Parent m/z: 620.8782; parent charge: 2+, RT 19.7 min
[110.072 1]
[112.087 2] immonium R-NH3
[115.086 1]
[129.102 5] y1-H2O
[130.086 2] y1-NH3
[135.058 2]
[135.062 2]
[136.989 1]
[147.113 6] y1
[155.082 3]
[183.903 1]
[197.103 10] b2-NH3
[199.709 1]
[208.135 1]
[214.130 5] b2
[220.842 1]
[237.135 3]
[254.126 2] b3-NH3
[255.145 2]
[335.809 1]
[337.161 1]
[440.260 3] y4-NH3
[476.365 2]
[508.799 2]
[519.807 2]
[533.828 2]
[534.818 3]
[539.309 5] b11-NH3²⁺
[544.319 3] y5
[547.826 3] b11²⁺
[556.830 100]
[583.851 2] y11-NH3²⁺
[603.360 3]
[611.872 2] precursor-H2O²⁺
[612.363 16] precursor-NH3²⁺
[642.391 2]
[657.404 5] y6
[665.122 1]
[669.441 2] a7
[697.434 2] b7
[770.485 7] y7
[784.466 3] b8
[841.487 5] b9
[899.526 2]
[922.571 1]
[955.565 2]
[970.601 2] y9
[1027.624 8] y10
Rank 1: GRGTVLLSGPRK
Reliability: confident, 99%
Close rivals: nothing close
Molecular formula: C53H97N19O15 | Monoisotopic mass: 1239.7412 Da | Mass error: +0.6 ppm | Explained intensity: 41% | Bond coverage: 8 of 11 | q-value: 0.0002 | Source protein: Large ribosomal subunit protein eL18 (Rpl18, P35980) | Residues: 133-144 | Observed mass: 1239.742 Da | Residues the ladder does not order: G1-R2, T4-V5, P10-R11

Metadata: Source organism: Mus musculus. Proteins were cut into peptides with trypsin. Ion dissociation was performed by HCD.